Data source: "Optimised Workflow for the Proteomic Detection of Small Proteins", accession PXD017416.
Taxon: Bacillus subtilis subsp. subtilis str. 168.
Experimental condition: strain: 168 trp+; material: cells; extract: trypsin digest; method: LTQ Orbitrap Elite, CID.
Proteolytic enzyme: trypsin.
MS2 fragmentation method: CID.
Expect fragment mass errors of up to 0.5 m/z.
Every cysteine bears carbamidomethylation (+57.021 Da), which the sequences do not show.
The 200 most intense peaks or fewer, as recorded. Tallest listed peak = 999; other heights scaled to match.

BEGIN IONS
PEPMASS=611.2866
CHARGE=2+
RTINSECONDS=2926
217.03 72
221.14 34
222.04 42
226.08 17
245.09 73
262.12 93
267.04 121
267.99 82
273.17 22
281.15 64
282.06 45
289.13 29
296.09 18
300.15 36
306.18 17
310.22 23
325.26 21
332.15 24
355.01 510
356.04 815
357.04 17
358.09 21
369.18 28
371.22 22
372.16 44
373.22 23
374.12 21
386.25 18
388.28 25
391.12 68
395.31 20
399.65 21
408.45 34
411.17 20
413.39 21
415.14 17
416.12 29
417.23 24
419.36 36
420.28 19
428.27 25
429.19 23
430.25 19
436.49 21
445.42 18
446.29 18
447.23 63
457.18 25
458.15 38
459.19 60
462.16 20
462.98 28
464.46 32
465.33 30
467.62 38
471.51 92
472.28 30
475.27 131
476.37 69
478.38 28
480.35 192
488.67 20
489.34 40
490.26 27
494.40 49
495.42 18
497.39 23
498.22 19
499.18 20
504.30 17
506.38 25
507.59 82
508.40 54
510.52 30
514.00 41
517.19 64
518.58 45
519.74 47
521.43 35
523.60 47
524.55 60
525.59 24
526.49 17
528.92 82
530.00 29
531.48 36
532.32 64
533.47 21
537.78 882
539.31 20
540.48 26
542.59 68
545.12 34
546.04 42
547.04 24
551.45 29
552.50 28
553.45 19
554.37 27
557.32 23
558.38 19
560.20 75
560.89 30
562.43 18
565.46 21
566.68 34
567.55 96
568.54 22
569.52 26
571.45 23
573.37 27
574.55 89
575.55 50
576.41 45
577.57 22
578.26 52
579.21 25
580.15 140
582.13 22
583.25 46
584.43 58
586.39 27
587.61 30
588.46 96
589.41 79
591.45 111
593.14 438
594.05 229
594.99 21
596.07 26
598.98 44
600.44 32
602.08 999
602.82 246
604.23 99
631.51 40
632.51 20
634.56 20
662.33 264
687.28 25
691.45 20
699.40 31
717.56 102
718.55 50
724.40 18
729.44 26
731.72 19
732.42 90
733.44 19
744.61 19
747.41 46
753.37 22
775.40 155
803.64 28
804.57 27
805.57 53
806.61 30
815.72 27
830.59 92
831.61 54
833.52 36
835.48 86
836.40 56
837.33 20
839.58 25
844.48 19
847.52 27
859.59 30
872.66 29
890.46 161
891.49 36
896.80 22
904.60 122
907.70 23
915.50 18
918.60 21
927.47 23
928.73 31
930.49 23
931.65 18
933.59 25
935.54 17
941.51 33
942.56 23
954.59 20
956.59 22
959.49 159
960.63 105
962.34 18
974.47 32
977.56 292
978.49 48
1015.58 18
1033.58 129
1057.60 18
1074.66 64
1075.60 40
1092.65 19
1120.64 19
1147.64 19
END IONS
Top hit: FPSGTQEWNR (confidence 0.99)
Formula: C54H76N16O17 | Calculated mass: 1220.5574 Da | Share of listed intensity explained: 28% | Backbone bonds with an ion: 8 of 9 | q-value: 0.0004 | Protein: tRNA nuclease WapA (wapA, Q07833) | Residues: 1559-1568 | Precursor neutral mass: 1220.559 Da
Fragment annotation:
mz,ion
289.13,y2 +NR
475.27,y3 +W
604.23,y4 +E
732.42,y5 +Q
833.52,y6 +T
890.46,y7 +G
977.56,y8 +S
537.78,y9²⁺ +P
245.09,b2 +FP
332.15,b3 +S
747.41,b7
959.49,y8-H2O
480.35,y8-H2O²⁺
528.92,y9-H2O²⁺
371.22,b4-H2O
602.08,precursor-H2O²⁺
733.44,y5+i
891.49,y7+i
960.63,y8-H2O+i
978.49,y8+i